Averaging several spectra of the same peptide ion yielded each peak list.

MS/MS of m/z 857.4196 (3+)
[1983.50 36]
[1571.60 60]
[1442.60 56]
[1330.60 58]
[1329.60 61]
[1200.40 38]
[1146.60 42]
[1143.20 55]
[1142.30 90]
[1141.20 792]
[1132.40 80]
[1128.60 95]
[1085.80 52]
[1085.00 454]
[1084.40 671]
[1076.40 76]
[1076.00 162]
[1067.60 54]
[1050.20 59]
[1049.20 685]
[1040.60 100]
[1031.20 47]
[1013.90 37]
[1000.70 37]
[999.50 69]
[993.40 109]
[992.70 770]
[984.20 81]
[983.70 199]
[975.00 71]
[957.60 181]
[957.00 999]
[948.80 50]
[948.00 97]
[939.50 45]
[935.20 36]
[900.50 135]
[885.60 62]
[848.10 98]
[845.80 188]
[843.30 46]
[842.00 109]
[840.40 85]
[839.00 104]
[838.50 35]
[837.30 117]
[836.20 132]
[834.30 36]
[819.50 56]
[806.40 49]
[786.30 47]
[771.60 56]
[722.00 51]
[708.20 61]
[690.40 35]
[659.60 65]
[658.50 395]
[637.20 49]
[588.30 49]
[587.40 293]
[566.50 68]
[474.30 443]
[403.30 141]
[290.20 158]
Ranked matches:
#1 FGTM[+15.9949]IAAETFDELENNLALAIDR, probability 99%
Modified residues: oxidation on M4 | Molecular formula: C112H176N28O39S | Calculated mass: 2569.2370 Da | Bonds covered: 12 of 22 | From protein: Acetyl-CoA carboxylase (cut6, P78820) | Protein positions: 1197-1219 | Organism: Schizosaccharomyces pombe | Order taken from the database: F1-I5, A7-E12, D22-R23
Peak labels: 290.20 = y2, 403.30 = y3, 474.30 = y4, 566.50 = b5, 587.40 = y5, 588.30 = y5 13C, 637.20 = b6, 658.50 = y6, 659.60 = y6 13C, 690.40 = b7-H2O, 722.00 = b13 2+, 771.60 = y7, 786.30 = b14 2+, 819.50 = b8-H2O, 843.30 = b15 2+, 885.60 = y8, 900.50 = b16 2+, 948.00 = b17-H2O 2+, 957.00 = b17 2+, 983.70 = b18-H2O 2+, 992.70 = b18 2+, 999.50 = y9, 1049.20 = b19 2+, 1067.60 = b10-H2O, 1076.00 = b20-H2O 2+ or b20-NH3 2+, 1084.40 = b20 2+, 1128.60 = y10, 1141.20 = b21 2+, 1329.60 = b12, 1330.60 = b12 13C, 1442.60 = b13, 1571.60 = b14

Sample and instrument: Sample from Schizosaccharomyces pombe. Acquired with CID fragmentation. Fragment tolerance: 0.5 m/z.